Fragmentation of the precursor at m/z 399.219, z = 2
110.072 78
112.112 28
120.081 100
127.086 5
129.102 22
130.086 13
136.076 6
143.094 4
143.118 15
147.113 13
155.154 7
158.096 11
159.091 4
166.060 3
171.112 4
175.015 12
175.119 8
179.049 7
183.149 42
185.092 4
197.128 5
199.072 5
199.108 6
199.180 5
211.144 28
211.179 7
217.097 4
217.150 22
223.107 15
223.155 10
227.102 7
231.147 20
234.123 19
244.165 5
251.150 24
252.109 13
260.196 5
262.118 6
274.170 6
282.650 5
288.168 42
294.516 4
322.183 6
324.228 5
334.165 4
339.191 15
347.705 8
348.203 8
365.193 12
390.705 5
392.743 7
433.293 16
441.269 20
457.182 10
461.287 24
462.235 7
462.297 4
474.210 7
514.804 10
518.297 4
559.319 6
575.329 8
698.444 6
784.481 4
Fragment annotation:
F immonium	120.08
H immonium	110.07
b5++	288.17
a2+	183.15
a1+	112.11
b2+	211.14
internal-LH	251.15
b4+	461.29
b4++	231.15
internal-NF-CO	234.12
a4+	433.29
y2+	223.11
internal-HN	252.11
internal-LHN	365.19
internal-LH-CO	223.16
y4-NH3+	457.18
b5+	575.33
y4+	474.21
internal-NF	262.12
parent-NH3++	390.71
b3+	324.23
Assignment: [Delta:H(2)C(2)]-LALHNFG
Confidence: 0.80

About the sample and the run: Sample source (organism): Homo sapiens. Sample conditions: strain: LN308 glioblastoma cell line; material: conditioned medium (secretome); medium: serum-free DMEM; extract: ethanol-precipitated proteins, tryptic digest. Proteolytic enzyme: trypsin. Data were collected with HCD fragmentation on Q Exactive.